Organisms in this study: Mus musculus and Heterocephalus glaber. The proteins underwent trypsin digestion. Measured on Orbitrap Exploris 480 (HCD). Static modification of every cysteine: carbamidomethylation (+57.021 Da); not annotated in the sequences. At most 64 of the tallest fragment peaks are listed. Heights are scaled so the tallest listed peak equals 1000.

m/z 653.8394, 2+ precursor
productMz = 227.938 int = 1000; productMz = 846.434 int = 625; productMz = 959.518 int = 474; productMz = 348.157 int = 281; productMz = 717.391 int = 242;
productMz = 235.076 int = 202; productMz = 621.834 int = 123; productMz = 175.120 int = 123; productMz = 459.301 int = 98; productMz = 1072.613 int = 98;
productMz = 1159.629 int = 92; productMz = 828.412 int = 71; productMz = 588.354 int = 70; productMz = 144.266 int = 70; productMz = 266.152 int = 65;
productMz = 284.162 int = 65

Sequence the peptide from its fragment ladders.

The precursor is at m/z 653.8394, its charge is 2+, and its neutral mass is 1305.664 Da.

Stepping through the y ions from the C-terminus, beginning from water plus a proton (19.018):
y1 175.120: +156.102 = R
y(n) 459.301: +284.181 = a mass that would fit K + R
y(n) 588.354: +129.053 = E
y(n) 717.391: +129.037 = E
y(n) 846.434: +129.043 = E
y(n) 959.518: +113.084 = L/I
y(n) 1072.613: +113.095 = L/I
y(n) 1159.629: +87.016 = S
Beyond the last y ion, up to the whole peptide (MH+): 147.04 = M(+15.99)

b series | from N-terminus | start H+ (1.007):
b2 235.076: +234.069 = a mass that would fit M(+15.99) + S
b3 348.157: +113.081 = L/I

Reading, N- to C-terminus: M(+15.99)SLLEEE<gap 284.181>R (unresolved stretches are given as masses). Each L may be isoleucine.

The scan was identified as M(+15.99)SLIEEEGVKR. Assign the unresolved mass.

GVK weighs 284.185, for the gap of 284.181.
The peptide's calculated mass is 1305.660 Da.

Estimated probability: 99%
Peak assignments:
175.12 y1
459.30 y4
588.35 y5
717.39 y6
846.43 y7
959.52 y8
1072.61 y9
1159.63 y10
235.08 b2
348.16 b3
828.41 y7-H2O
284.16 b3-CH4SO